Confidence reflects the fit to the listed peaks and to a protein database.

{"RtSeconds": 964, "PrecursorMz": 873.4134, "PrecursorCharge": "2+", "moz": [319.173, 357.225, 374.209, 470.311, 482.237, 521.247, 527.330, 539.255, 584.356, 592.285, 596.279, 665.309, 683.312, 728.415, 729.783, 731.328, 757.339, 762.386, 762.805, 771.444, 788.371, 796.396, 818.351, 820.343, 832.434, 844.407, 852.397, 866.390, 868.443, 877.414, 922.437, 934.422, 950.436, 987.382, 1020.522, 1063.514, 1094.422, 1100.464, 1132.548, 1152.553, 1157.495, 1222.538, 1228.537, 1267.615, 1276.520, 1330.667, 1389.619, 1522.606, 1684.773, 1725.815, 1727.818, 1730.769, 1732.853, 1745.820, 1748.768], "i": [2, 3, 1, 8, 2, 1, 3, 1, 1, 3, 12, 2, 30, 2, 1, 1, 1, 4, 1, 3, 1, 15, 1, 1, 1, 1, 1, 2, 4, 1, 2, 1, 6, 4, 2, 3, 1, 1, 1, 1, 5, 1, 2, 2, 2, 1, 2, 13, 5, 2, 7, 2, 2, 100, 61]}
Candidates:
1. RISIGGGSC[Trioxidation]AISGGYGSR (confidence 85%)
2. another sequence or form (confidence 15%)
Modifications: trioxidation on C9; Formula: C69H116N24O27S; Intensity explained: 56%; Measured neutral mass: 1744.812 Da; Order taken from the database: R1-S3, G7-A10, G16-R18
Matched peaks:
319.173  y3
357.225  b3
470.311  b4
482.237  y4
521.247  y5-18
527.330  b5
539.255  y5
584.356  b6
596.279  y6
683.312  y7
796.396  y8
922.437  a10
950.436  b10
1063.514  b11
1132.548  b12-18
1276.520  y14
1389.619  y15
1745.820  p

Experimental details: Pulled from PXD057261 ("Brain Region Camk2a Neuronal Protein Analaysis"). Taxon: Mus musculus. Experimental condition: extract: BONCAT-labelled protein enrichment (DBCO beads). The proteins had been digested by trypsin. The instrument used was timsTOF Pro.